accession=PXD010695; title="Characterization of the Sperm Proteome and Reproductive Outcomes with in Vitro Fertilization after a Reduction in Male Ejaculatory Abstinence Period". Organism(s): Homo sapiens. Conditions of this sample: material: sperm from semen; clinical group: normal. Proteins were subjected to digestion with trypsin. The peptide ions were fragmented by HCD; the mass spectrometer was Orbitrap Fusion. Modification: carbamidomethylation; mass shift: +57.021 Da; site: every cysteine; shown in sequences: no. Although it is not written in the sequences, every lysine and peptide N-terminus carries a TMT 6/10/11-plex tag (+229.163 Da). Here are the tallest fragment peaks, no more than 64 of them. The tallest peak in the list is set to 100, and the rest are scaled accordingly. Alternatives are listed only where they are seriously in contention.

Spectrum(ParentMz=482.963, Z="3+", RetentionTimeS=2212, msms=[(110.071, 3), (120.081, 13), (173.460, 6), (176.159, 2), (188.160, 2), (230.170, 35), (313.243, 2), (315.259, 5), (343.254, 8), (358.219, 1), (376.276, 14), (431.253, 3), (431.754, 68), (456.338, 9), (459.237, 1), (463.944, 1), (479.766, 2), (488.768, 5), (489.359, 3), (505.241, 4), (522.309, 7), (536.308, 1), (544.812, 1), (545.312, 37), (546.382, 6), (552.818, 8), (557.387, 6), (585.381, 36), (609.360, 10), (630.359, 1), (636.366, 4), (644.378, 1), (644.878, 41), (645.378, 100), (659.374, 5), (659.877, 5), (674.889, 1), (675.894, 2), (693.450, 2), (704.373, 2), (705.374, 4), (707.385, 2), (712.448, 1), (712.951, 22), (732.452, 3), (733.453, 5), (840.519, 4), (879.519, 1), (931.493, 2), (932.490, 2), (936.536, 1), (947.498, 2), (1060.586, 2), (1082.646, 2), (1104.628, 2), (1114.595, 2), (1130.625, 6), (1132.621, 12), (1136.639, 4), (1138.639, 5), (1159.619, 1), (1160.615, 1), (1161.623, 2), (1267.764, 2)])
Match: not identified
Neutral mass: 1445.867 Da